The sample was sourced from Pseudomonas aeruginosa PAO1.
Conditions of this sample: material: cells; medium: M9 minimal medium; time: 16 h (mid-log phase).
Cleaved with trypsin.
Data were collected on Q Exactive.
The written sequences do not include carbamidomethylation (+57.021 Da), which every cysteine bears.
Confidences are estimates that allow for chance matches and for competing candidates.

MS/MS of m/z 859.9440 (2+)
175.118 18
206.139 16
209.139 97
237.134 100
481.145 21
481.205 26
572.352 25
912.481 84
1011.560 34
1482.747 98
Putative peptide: HVGADLDVPAGDIGVGAR, probability 90%
PTMs: none; Theoretical neutral mass: 1717.8747 Da; Bond coverage: 5 of 17; From protein: Glutamate dehydrogenase (gdhA, Q9HVJ7); Precursor neutral mass: 1717.873 Da; Order not shown by the fragments: H1-V2, G3-D7, P9-D12, I13-A17
Fragment annotation:
y1: 175.118
a2: 209.139
b2: 237.134
y6: 572.352
y10: 912.481
y11: 1011.560
y16: 1482.747